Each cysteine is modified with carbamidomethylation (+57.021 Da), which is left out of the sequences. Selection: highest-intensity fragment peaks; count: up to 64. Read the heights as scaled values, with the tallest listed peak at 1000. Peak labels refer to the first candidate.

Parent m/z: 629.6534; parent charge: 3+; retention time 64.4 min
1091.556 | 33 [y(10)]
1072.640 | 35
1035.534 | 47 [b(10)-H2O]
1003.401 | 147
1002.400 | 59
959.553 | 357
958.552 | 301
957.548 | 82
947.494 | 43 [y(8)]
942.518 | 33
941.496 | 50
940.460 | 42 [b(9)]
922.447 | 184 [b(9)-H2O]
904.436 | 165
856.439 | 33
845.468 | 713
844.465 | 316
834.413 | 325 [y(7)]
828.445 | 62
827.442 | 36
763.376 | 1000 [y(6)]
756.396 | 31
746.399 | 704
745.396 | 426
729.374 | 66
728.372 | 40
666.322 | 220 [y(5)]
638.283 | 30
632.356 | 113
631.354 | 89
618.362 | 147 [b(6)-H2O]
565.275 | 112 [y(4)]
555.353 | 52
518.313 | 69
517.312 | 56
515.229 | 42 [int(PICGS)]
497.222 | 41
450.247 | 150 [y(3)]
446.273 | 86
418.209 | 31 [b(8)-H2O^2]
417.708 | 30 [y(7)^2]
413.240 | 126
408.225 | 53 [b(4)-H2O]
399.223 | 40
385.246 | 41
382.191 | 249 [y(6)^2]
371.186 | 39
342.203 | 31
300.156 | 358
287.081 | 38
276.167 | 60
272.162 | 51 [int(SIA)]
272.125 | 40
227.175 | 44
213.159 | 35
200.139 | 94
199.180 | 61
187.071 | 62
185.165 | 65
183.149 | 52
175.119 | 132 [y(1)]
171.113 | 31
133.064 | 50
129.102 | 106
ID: EPAKPICGSIAPTDQFR, probability 99%
Mods: only the fixed ones | Calculated mass: 1885.9356 Da | Precursor error: +1.4 ppm | Matched intensity: 34% | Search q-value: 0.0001 | Protein: Carboxylic acid reductase (car, Q50631) | Residues: 1117-1133 | Measured neutral mass: 1885.938 Da | Order not fixed by the main ion series: E1-C7, G8-S9, Q15-F16
Likely interfering peptide: ADILVNNAGITR, 2+, precursor 628.85. Ions: 187.07 b(2); 276.17 y(2); 300.16 b(3); 413.24 b(4); 446.27 y(4); 517.31 y(5); 631.35 y(6); 745.40 y(7); 844.47 y(8); 957.55 y(9)

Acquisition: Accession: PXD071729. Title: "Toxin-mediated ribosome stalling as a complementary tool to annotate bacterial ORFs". The sample under study is from Mycobacterium tuberculosis H37Rv. Peptides were produced with trypsin as the protease. Instrument: Orbitrap Eclipse.